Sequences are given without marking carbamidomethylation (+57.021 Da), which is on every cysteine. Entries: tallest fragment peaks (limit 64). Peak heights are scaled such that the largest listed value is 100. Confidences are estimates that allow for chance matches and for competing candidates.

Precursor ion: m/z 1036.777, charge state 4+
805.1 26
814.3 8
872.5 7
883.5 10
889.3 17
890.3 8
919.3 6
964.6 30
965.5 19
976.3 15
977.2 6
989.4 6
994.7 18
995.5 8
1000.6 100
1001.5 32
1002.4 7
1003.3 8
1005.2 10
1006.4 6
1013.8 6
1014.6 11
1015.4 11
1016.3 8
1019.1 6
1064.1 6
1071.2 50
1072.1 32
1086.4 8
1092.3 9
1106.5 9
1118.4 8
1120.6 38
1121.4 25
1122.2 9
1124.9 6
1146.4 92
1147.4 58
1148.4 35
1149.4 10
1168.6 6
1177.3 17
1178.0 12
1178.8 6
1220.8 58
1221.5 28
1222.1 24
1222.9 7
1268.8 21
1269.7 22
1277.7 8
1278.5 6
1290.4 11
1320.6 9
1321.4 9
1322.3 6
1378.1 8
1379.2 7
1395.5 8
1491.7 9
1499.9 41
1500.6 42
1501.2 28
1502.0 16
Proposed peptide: CRCTN(-17.03)TISGIPFNSISLVNVYRPGVHCADVEVIATLK
ID confidence: very weak
Precursor neutral mass: 4143.079 Da
Matched peaks:
872.5  y8
805.1  y15^2+
964.6  y17^2+
1071.2  y19^2+
1120.6  y20^2+
1177.3  y21^2+
1220.8  y22^2+
1320.6  y24^2+
1499.9  y27^2+
1000.6  y27^3+
889.3  b7
976.3  b8
1146.4  b10
1268.8  b22^2+
1395.5  b25^2+
890.3  b7 isotope
977.2  b8 isotope
1147.4  b10 isotope

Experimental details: Proteolysis: trypsin. MS/MS fragmentation: CID. Fragment masses are of low resolution, good to about 0.5 m/z.